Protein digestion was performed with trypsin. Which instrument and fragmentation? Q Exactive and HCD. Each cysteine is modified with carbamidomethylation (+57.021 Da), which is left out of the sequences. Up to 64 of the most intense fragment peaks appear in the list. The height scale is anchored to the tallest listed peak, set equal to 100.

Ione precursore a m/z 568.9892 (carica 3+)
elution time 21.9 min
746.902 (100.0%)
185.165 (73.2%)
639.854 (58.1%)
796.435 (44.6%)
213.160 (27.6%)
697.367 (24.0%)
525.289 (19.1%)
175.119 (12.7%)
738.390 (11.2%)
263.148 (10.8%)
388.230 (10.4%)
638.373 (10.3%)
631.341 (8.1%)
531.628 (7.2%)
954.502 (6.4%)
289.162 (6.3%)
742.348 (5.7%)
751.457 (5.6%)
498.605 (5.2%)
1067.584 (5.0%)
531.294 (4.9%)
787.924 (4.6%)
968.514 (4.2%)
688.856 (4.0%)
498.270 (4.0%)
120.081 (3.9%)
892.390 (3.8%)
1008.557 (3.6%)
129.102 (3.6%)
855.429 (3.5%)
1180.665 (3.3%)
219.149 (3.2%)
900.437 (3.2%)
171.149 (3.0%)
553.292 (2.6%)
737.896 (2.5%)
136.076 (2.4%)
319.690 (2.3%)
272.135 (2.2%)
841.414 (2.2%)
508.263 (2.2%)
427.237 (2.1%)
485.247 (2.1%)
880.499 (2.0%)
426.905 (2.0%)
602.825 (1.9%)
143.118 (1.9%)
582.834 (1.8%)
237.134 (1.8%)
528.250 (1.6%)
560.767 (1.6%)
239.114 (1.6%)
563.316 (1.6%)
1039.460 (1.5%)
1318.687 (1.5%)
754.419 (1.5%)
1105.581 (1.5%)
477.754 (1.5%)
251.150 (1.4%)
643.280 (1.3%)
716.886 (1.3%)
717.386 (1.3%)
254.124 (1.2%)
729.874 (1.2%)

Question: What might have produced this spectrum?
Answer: IVVDNRQELLHVNR
Assignment confidence: near certain, 99%

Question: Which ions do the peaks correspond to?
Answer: 175.12 = y1; 289.16 = y2; 388.23 = y3; 525.29 = y4; 263.15 = y4^2; 638.37 = y5; 319.69 = y5^2; 751.46 = y6; 880.50 = y7; 1008.56 = y8; 582.83 = y9^2; 639.85 = y10^2; 697.37 = y11^2; 746.90 = y12^2; 498.27 = y12^3; 796.44 = y13^2; 531.29 = y13^3; 213.16 = b2; 954.50 = b8; 477.75 = b8^2; 1067.58 = b9; 1180.67 = b10; 272.14 = y2-17; 508.26 = y4-17; 631.34 = y10-17^2; 688.86 = y11-17^2; 737.90 = y12-18^2; 738.39 = y12-17^2; 787.92 = y13-17^2; 185.17 = a2; 563.32 = precursor-17^3; 237.13 = internal HV; 251.15 = internal LH; 485.25 = internal VDNR; 528.25 = internal NRQE; 498.61 = y12^3 M+1; 531.63 = y13^3 M+1